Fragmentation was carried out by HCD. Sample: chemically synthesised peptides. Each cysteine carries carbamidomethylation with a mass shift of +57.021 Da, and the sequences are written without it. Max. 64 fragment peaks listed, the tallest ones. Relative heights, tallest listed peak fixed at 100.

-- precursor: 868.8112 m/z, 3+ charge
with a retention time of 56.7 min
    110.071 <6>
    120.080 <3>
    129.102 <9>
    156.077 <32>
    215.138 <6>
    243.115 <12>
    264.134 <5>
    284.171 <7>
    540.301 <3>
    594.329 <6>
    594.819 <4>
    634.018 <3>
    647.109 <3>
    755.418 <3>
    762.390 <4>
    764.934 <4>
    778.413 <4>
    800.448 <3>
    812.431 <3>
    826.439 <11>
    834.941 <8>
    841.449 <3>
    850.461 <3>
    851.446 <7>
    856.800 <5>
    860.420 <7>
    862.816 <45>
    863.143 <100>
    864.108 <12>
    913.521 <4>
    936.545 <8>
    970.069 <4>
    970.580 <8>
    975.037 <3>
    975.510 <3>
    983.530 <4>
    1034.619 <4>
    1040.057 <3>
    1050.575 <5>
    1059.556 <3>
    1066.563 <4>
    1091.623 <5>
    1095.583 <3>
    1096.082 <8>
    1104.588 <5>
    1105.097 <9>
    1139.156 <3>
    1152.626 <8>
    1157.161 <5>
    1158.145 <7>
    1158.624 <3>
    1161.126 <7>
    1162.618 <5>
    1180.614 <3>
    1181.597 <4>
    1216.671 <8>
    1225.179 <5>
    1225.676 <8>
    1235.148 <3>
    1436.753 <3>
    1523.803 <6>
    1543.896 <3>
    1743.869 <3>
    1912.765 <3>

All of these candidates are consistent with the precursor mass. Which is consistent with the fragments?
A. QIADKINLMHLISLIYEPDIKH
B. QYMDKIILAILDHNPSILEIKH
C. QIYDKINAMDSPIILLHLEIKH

B, QYMDKIILAILDHNPSILEIKH.

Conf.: 99%
Peak identities: 156.077: y1 +H | 284.171: y2 +K | 936.545: y8 | 1050.575: y9 +N | 594.329: y10++ +H | 764.934: y13++ +ILD | 800.448: y14++ +A | 913.521: y16++ +IL | 970.069: y17++ +I | 1091.623: y19++ +DK | 1157.161: y20++ +M | 834.941: b14++ | 983.530: b17++ +PSI | 1040.057: b18++ +L | 1104.588: b19++ +E | 1161.126: b20++ +I | 1225.179: b21++ +K | 1059.556: b9-NH3 | 826.439: b14-NH3++ | 1095.583: b19-H2O++ | 1096.082: b19-NH3++ | 1152.626: b20-NH3++ | 1216.671: b21-NH3++ | 264.134: a2 | 862.816: prec-H2O+++ | 863.143: prec-NH3+++ | 540.301: PSILE internal | 110.071: Imm-H | 1105.097: b19++ isotope | 1225.676: b21++ isotope